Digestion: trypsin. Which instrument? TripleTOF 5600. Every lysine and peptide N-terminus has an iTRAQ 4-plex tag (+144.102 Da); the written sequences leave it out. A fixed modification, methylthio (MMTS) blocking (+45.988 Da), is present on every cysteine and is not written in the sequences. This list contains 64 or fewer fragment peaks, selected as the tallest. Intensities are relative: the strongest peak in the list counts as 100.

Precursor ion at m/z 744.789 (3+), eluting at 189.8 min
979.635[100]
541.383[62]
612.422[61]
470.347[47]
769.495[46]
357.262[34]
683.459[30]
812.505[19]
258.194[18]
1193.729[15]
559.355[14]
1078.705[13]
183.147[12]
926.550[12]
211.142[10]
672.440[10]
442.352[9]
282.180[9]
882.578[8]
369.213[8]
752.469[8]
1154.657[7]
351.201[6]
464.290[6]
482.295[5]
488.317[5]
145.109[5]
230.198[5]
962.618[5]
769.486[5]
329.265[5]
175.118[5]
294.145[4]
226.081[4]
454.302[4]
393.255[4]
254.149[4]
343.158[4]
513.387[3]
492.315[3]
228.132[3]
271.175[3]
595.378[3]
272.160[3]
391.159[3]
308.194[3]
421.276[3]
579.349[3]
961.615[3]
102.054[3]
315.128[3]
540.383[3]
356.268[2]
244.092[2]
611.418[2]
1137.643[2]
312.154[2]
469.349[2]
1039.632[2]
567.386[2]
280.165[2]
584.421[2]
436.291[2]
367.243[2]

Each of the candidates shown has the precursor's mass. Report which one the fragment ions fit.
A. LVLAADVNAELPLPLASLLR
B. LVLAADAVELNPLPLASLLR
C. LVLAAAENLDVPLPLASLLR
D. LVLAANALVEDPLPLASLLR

LVLAAAENLDVPLPLASLLR (C). Per candidate, the matched b and y ions number 12 for A, 12 for B, 19 for C and 12 for D.

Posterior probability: 0.99
Labelled peaks: {"y9": 979.635, "b4": 541.383, "b5": 612.422, "b3": 470.347, "y7": 769.495, "b2": 357.262, "b6": 683.459, "b7": 812.505, "b1": 258.194, "y11": 1193.729, "y5": 559.355, "y10": 1078.705, "b8": 926.550, "y6": 672.440, "a3": 442.352, "int. PLA": 282.180, "y8": 882.578, "int. PLAS": 369.213, "y7-17": 752.469, "b10": 1154.657, "int. PLASL": 482.295, "y4": 488.317, "whole tag": 145.109, "a1": 230.198, "y9-17": 962.618, "a2": 329.265, "y1": 175.118, "int. EN-18": 226.081, "int. LAS-18": 254.149, "a4": 513.387, "y2-17": 271.175, "int. LAS": 272.160, "int. PLPLAS": 579.349, "y9-18": 961.615, "imm E": 102.054, "int. EN": 244.092, "b10-17": 1137.643, "int. DVP": 312.154, "b9": 1039.632}